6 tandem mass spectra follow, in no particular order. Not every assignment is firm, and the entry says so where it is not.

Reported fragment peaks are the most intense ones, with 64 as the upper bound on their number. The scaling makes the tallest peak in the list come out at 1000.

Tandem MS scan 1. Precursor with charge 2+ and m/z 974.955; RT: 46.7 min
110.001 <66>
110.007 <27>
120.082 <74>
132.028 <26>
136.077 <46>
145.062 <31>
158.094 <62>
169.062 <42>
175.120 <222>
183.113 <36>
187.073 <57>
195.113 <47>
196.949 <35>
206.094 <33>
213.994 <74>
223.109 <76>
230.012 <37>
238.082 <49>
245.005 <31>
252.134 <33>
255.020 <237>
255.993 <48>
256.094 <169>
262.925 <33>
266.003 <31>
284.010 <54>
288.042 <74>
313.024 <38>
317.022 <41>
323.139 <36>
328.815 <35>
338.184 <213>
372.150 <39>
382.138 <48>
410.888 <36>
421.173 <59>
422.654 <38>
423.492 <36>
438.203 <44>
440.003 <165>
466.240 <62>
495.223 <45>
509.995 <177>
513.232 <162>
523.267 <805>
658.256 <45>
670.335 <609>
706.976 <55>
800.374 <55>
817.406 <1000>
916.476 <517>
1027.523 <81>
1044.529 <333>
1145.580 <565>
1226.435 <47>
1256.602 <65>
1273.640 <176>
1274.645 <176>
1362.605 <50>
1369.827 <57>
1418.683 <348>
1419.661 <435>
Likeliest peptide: [Acetyl]-SEGSLC[Carbamidomethyl]QTQVFFGQYR
Conf.: 0.98
Explained intensity: 61%
Protein match: Colipase-like protein 1 (CLPSL1, A2RUU4)
Marked peaks:
110.001 <66> [?]
110.007 <27> [?]
120.082 <74> [immonium F]
132.028 <26> [?]
136.077 <46> [immonium Y]
145.062 <31> [int(GS)]
158.094 <62> [y_1-NH3]
169.062 <42> [int(EG-H2O)]
175.120 <222> [y_1]
183.113 <36> [?]
187.073 <57> [int(EG)]
195.113 <47> [?]
196.949 <35> [?]
206.094 <33> [?]
213.994 <74> [?]
223.109 <76> [?]
230.012 <37> [?]
238.082 <49> [?]
245.005 <31> [?]
252.134 <33> [?]
255.020 <237> [?]
255.993 <48> [?]
256.094 <169> [?]
262.925 <33> [?]
266.003 <31> [?]
284.010 <54> [?]
288.042 <74> [?]
313.024 <38> [?]
317.022 <41> [?]
323.139 <36> [?]
328.815 <35> [?]
338.184 <213> [y_2]
372.150 <39> [?]
382.138 <48> [?]
410.888 <36> [?]
421.173 <59> [?]
422.654 <38> [?]
423.492 <36> [?]
438.203 <44> [?]
440.003 <165> [?]
466.240 <62> [y_3]
495.223 <45> [?]
509.995 <177> [?]
513.232 <162> [?]
523.267 <805> [y_4]
658.256 <45> [b_6-H2O]
670.335 <609> [y_5]
706.976 <55> [?]
800.374 <55> [y_6-NH3]
817.406 <1000> [y_6]
916.476 <517> [y_7]
1027.523 <81> [?]
1044.529 <333> [y_8]
1145.580 <565> [y_9]
1226.435 <47> [?]
1256.602 <65> [y_10-NH3]
1273.640 <176> [y_10]
1274.645 <176> [y_10 iso1]
1362.605 <50> [?]
1369.827 <57> [?]
1418.683 <348> [?]
1419.661 <435> [?]

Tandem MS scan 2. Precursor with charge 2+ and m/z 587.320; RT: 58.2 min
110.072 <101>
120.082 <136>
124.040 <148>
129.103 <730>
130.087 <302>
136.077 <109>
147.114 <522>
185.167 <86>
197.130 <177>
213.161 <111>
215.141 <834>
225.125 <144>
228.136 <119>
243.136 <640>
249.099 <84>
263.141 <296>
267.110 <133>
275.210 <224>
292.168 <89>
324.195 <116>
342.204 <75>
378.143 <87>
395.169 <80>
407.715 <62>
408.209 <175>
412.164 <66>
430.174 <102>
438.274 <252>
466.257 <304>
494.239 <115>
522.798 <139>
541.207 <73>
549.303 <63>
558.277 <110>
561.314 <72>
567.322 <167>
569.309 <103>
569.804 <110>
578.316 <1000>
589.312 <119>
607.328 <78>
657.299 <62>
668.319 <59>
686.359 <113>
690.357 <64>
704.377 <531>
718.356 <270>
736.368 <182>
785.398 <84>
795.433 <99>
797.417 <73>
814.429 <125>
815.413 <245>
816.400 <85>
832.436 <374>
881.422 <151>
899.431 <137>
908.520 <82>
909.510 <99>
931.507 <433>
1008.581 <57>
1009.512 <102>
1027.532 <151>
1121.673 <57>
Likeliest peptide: ELVQHEYKK
Conf.: 0.99
Explained intensity: 81%
Protein match: Tumor necrosis factor alpha-induced protein 3 (TNFAIP3, P21580)
Marked peaks:
110.072 <101> [immonium H]
120.082 <136> [?]
124.040 <148> [?]
129.103 <730> [y_1-H2O]
130.087 <302> [y_1-NH3]
136.077 <109> [immonium Y]
147.114 <522> [y_1]
185.167 <86> [int(LV-CO)]
197.130 <177> [?]
213.161 <111> [int(LV)]
215.141 <834> [a_2]
225.125 <144> [b_2-H2O]
228.136 <119> [int(VQ)]
243.136 <640> [b_2]
249.099 <84> [int(HE-H2O)]
263.141 <296> [?]
267.110 <133> [int(HE)]
275.210 <224> [y_2]
292.168 <89> [int(YK)]
324.195 <116> [b_3-H2O]
342.204 <75> [b_3]
378.143 <87> [?]
395.169 <80> [int(QHE)]
407.715 <62> [y_6-H2O^2]
408.209 <175> [y_6-NH3^2]
412.164 <66> [int(HEY-H2O)]
430.174 <102> [int(HEY)]
438.274 <252> [y_3]
466.257 <304> [y_7^2]
494.239 <115> [int(VQHE)]
522.798 <139> [y_8^2]
541.207 <73> [?]
549.303 <63> [y_4-H2O]
558.277 <110> [?]
561.314 <72> [?]
567.322 <167> [y_4]
569.309 <103> [?]
569.804 <110> [?]
578.316 <1000> [p-H2O^2]
589.312 <119> [b_5-H2O]
607.328 <78> [b_5]
657.299 <62> [?]
668.319 <59> [?]
686.359 <113> [?]
690.357 <64> [?]
704.377 <531> [y_5]
718.356 <270> [b_6-H2O]
736.368 <182> [b_6]
785.398 <84> [?]
795.433 <99> [?]
797.417 <73> [?]
814.429 <125> [y_6-H2O]
815.413 <245> [y_6-NH3]
816.400 <85> [?]
832.436 <374> [y_6]
881.422 <151> [b_7-H2O]
899.431 <137> [b_7]
908.520 <82> [?]
909.510 <99> [?]
931.507 <433> [y_7]
1008.581 <57> [?]
1009.512 <102> [b_8-H2O]
1027.532 <151> [b_8]
1121.673 <57> [?]

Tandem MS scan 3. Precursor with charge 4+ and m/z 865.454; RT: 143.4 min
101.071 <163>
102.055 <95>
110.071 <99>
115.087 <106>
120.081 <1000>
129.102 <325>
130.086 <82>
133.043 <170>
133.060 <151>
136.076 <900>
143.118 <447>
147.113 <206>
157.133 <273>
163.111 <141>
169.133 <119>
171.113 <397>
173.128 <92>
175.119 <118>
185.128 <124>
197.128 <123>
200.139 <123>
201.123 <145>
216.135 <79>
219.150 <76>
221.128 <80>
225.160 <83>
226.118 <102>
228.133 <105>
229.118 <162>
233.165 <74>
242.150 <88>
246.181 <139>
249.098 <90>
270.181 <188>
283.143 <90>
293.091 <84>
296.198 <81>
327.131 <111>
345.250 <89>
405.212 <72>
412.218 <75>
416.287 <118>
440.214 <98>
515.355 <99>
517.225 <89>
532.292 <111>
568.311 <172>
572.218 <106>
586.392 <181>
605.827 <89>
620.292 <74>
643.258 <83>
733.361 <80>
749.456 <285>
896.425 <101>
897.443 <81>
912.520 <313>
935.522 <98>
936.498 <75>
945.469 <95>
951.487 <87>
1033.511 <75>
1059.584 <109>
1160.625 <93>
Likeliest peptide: LAPN[Deamidated]NLKPVVAEFYGSKEDPQTFYYAVAVVK
Conf.: 0.30
Competing matches: LAPNN[Deamidated]LKPVVAEFYGSKEDPQTFYYAVAVVK (0.30); LAPNNLKPVVAEFYGSKEDPQTFYYAVAVVK at M+1 (0.20); LAPNNLKPVVAEFYGSKEDPQ[Deamidated]TFYYAVAVVK (0.10)
Protein match: Serotransferrin (TF, P02787)
Marked peaks for the first candidate:
101.071 <163> [immonium Q]
102.055 <95> [immonium E]
110.071 <99> [?]
115.087 <106> [?]
120.081 <1000> [immonium F]
129.102 <325> [y_1-H2O]
130.086 <82> [y_1-NH3]
133.043 <170> [?]
133.060 <151> [?]
136.076 <900> [immonium Y]
143.118 <447> [int(VA-CO)]
147.113 <206> [y_1]
157.133 <273> [a_2]
163.111 <141> [?]
169.133 <119> [int(PV-CO)]
171.113 <397> [int(VA)]
173.128 <92> [y_3^2]
175.119 <118> [?]
185.128 <124> [b_2]
197.128 <123> [int(PV)]
200.139 <123> [int(NL-CO)]
201.123 <145> [?]
216.135 <79> [int(SK)]
219.150 <76> [?]
221.128 <80> [?]
225.160 <83> [?]
226.118 <102> [int(PQ)]
228.133 <105> [int(NL)]
229.118 <162> [?]
233.165 <74> [?]
242.150 <88> [int(AVA)]
246.181 <139> [y_2]
249.098 <90> [?]
270.181 <188> [int(VVA)]
283.143 <90> [?]
293.091 <84> [?]
296.198 <81> [int(PVV)]
327.131 <111> [int(PN[Deamidated]N)]
345.250 <89> [y_3]
405.212 <72> [int(YAVA)]
412.218 <75> [?]
416.287 <118> [y_4]
440.214 <98> [int(PN[Deamidated]NL)]
515.355 <99> [y_5]
517.225 <89> [?]
532.292 <111> [?]
568.311 <172> [int(PN[Deamidated]NLK)]
572.218 <106> [?]
586.392 <181> [y_6]
605.827 <89> [?]
620.292 <74> [?]
643.258 <83> [?]
733.361 <80> [?]
749.456 <285> [y_7]
896.425 <101> [?]
897.443 <81> [?]
912.520 <313> [y_8]
935.522 <98> [?]
936.498 <75> [?]
945.469 <95> [?]
951.487 <87> [y_17^2]
1033.511 <75> [?]
1059.584 <109> [y_9]
1160.625 <93> [y_10]

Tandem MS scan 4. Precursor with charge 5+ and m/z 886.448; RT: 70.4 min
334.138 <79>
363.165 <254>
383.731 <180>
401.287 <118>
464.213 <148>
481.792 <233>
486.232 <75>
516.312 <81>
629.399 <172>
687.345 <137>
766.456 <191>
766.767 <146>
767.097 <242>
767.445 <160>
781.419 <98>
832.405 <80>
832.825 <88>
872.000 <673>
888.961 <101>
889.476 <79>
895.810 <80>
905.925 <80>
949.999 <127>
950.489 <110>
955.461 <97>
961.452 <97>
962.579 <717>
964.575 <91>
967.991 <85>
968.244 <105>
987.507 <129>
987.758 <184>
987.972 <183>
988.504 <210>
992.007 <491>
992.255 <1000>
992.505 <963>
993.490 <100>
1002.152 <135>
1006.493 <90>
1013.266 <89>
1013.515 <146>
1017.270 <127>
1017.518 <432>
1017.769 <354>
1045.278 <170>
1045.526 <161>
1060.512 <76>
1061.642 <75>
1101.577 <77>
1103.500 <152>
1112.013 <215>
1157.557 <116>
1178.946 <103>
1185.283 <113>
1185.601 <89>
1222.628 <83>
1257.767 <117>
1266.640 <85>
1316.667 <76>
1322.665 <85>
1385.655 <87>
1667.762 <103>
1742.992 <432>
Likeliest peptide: YAQTPANMFYIVAC[Carbamidomethyl]DNRDQRRDPPQYPVVPVHLDRII
Conf.: 0.90
Explained intensity: 32%
Protein match: Non-secretory ribonuclease (RNASE2, P10153)
Marked peaks:
334.138 <79> [?]
363.165 <254> [b_3]
383.731 <180> [y_6^2]
401.287 <118> [y_3]
464.213 <148> [b_4]
481.792 <233> [y_8^2]
486.232 <75> [int(PPQY)]
516.312 <81> [y_4]
629.399 <172> [y_5]
687.345 <137> [?]
766.456 <191> [y_6]
766.767 <146> [y_19^3]
767.097 <242> [y_19^3 iso1]
767.445 <160> [?]
781.419 <98> [?]
832.405 <80> [?]
832.825 <88> [?]
872.000 <673> [y_15^2]
888.961 <101> [?]
889.476 <79> [?]
895.810 <80> [?]
905.925 <80> [?]
949.999 <127> [?]
950.489 <110> [?]
955.461 <97> [?]
961.452 <97> [?]
962.579 <717> [y_8]
964.575 <91> [?]
967.991 <85> [?]
968.244 <105> [?]
987.507 <129> [?]
987.758 <184> [?]
987.972 <183> [?]
988.504 <210> [?]
992.007 <491> [?]
992.255 <1000> [?]
992.505 <963> [?]
993.490 <100> [?]
1002.152 <135> [?]
1006.493 <90> [?]
1013.266 <89> [?]
1013.515 <146> [?]
1017.270 <127> [?]
1017.518 <432> [?]
1017.769 <354> [?]
1045.278 <170> [?]
1045.526 <161> [?]
1060.512 <76> [?]
1061.642 <75> [y_9]
1101.577 <77> [?]
1103.500 <152> [?]
1112.013 <215> [?]
1157.557 <116> [?]
1178.946 <103> [?]
1185.283 <113> [?]
1185.601 <89> [?]
1222.628 <83> [?]
1257.767 <117> [y_11]
1266.640 <85> [?]
1316.667 <76> [?]
1322.665 <85> [?]
1385.655 <87> [?]
1667.762 <103> [?]
1742.992 <432> [y_15]

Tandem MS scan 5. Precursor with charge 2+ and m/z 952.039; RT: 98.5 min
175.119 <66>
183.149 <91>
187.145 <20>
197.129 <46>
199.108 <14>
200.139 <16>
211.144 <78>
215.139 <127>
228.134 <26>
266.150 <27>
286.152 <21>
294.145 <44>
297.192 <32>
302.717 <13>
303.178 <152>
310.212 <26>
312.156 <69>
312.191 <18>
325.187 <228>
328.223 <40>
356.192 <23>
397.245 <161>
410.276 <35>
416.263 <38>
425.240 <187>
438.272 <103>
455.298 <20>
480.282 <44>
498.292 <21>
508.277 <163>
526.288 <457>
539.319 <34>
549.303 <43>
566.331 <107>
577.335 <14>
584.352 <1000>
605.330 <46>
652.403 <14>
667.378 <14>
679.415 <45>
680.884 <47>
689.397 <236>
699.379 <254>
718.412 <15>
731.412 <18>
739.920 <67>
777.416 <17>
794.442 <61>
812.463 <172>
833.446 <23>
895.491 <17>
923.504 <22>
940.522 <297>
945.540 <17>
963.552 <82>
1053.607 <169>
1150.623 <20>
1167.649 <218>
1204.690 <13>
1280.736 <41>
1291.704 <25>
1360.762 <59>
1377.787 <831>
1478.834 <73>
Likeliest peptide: [Gln->pyro-Glu]-QSLLTPLNLQIDPAIQR
Conf.: 0.99
Explained intensity: 94%
Marked peaks:
175.119 <66> [y_1]
183.149 <91> [int(PL-CO)]
187.145 <20> [int(LT-CO)]
197.129 <46> [int(LT-H2O)]
199.108 <14> [int(TP)]
200.139 <16> [int(LN-CO)]
211.144 <78> [int(PL)]
215.139 <127> [int(LT)]
228.134 <26> [int(LN)]
266.150 <27> [?]
286.152 <21> [y_2-NH3]
294.145 <44> [b_3-H2O]
297.192 <32> [?]
302.717 <13> [?]
303.178 <152> [y_2]
310.212 <26> [int(LLT-H2O)]
312.156 <69> [b_3]
312.191 <18> [int(LTP)]
325.187 <228> [int(PLN)]
328.223 <40> [int(LLT)]
356.192 <23> [int(NLQ)]
397.245 <161> [a_4]
410.276 <35> [?]
416.263 <38> [y_3]
425.240 <187> [b_4]
438.272 <103> [int(PLNL)]
455.298 <20> [?]
480.282 <44> [?]
498.292 <21> [a_5]
508.277 <163> [b_5-H2O]
526.288 <457> [b_5]
539.319 <34> [?]
549.303 <43> [?]
566.331 <107> [int(PLNLQ)]
577.335 <14> [?]
584.352 <1000> [y_5]
605.330 <46> [b_6-H2O]
652.403 <14> [?]
667.378 <14> [?]
679.415 <45> [int(PLNLQI)]
680.884 <47> [y_12-NH3^2]
689.397 <236> [y_12^2]
699.379 <254> [y_6]
718.412 <15> [b_7-H2O]
731.412 <18> [y_13-NH3^2]
739.920 <67> [y_13^2]
777.416 <17> [?]
794.442 <61> [?]
812.463 <172> [y_7]
833.446 <23> [b_8-NH3]
895.491 <17> [?]
923.504 <22> [y_8-NH3]
940.522 <297> [y_8]
945.540 <17> [b_9-H2O]
963.552 <82> [b_9]
1053.607 <169> [y_9]
1150.623 <20> [y_10-NH3]
1167.649 <218> [y_10]
1204.690 <13> [b_11]
1280.736 <41> [y_11]
1291.704 <25> [?]
1360.762 <59> [y_12-NH3]
1377.787 <831> [y_12]
1478.834 <73> [y_13]

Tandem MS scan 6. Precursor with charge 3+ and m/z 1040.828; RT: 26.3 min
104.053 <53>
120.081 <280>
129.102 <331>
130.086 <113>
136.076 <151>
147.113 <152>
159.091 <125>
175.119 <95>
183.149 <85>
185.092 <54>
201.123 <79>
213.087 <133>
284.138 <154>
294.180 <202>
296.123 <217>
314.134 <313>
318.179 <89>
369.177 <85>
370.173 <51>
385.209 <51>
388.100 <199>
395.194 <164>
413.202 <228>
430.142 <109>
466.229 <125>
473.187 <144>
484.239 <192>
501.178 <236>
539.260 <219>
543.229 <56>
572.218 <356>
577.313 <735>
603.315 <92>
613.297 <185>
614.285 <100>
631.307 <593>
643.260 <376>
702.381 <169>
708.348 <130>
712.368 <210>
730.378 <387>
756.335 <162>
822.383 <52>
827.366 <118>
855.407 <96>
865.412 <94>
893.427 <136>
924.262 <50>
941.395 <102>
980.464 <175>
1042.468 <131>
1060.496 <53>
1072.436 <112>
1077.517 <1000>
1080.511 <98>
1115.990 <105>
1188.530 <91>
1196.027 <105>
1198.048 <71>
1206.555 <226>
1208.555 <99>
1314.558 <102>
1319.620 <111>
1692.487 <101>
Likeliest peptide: PDTVAFVPISGWNGDNMLEPSANMPWFK
Conf.: 0.95
Explained intensity: 67%
Marked peaks:
104.053 <53> [immonium M]
120.081 <280> [immonium F]
129.102 <331> [y_1-H2O]
130.086 <113> [y_1-NH3]
136.076 <151> [?]
147.113 <152> [y_1]
159.091 <125> [immonium W]
175.119 <95> [?]
183.149 <85> [?]
185.092 <54> [a_2]
201.123 <79> [int(TV)]
213.087 <133> [b_2]
284.138 <154> [int(PW)]
294.180 <202> [y_2]
296.123 <217> [b_3-H2O]
314.134 <313> [b_3]
318.179 <89> [int(VAF)]
369.177 <85> [?]
370.173 <51> [int(PSAN)]
385.209 <51> [a_4]
388.100 <199> [?]
395.194 <164> [b_4-H2O]
413.202 <228> [b_4]
430.142 <109> [?]
466.229 <125> [b_5-H2O]
473.187 <144> [?]
484.239 <192> [b_5]
501.178 <236> [?]
539.260 <219> [y_9^2]
543.229 <56> [?]
572.218 <356> [?]
577.313 <735> [y_4]
603.315 <92> [a_6]
613.297 <185> [b_6-H2O]
614.285 <100> [?]
631.307 <593> [b_6]
643.260 <376> [?]
702.381 <169> [a_7]
708.348 <130> [y_5]
712.368 <210> [b_7-H2O]
730.378 <387> [b_7]
756.335 <162> [?]
822.383 <52> [y_6]
827.366 <118> [?]
855.407 <96> [?]
865.412 <94> [?]
893.427 <136> [y_7]
924.262 <50> [?]
941.395 <102> [?]
980.464 <175> [y_8]
1042.468 <131> [?]
1060.496 <53> [y_9-NH3]
1072.436 <112> [?]
1077.517 <1000> [y_9]
1080.511 <98> [?]
1115.990 <105> [?]
1188.530 <91> [?]
1196.027 <105> [?]
1198.048 <71> [?]
1206.555 <226> [y_10]
1208.555 <99> [?]
1314.558 <102> [?]
1319.620 <111> [?]
1692.487 <101> [?]

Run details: This one is from Homo sapiens. Method used for fragmentation: HCD.